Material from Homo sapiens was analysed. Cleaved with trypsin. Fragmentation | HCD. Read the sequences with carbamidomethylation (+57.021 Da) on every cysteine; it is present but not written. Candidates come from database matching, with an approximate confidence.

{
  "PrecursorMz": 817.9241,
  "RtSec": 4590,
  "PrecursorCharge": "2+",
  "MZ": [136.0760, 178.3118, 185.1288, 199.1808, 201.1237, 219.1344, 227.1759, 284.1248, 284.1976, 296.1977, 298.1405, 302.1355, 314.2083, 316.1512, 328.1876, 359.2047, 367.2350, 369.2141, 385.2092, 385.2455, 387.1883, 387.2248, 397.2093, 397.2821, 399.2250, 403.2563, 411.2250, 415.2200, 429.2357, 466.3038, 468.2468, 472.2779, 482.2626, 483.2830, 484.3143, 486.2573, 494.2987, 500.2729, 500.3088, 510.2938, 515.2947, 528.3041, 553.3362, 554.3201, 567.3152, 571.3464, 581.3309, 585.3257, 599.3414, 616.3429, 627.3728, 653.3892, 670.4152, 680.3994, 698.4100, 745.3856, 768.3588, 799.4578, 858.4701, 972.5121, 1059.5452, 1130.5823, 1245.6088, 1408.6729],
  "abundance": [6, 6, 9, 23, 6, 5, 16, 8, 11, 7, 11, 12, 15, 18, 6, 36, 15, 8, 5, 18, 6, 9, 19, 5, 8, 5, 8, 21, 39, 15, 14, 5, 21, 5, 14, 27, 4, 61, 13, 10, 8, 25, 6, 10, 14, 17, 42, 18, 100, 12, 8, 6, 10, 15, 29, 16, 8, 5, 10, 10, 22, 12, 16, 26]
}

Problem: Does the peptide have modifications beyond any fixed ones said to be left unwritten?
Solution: Modifications to report: none.

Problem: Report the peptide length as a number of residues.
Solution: Length: 15 residues.

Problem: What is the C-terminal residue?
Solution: Arginine (R)

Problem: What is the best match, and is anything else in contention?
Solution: LIYDASNLETGVPSR [0.99]

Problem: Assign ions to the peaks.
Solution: 359.2047 [y3], 515.2947 [y5], 616.3429 [y6], 745.3856 [y7], 858.4701 [y8], 972.5121 [y9], 1059.5452 [y10], 1130.5823 [y11], 1245.6088 [y12], 1408.6729 [y13], 227.1759 [b2], 199.1808 [a2], 387.1883 [int. ETGV], 136.0760 [imm. Y]

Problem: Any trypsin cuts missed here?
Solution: Zero.

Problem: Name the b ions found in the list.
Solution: b2.

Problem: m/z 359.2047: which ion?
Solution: The peak at m/z 359.2047 is y3: the last 3 residues (PSR), charge 1+.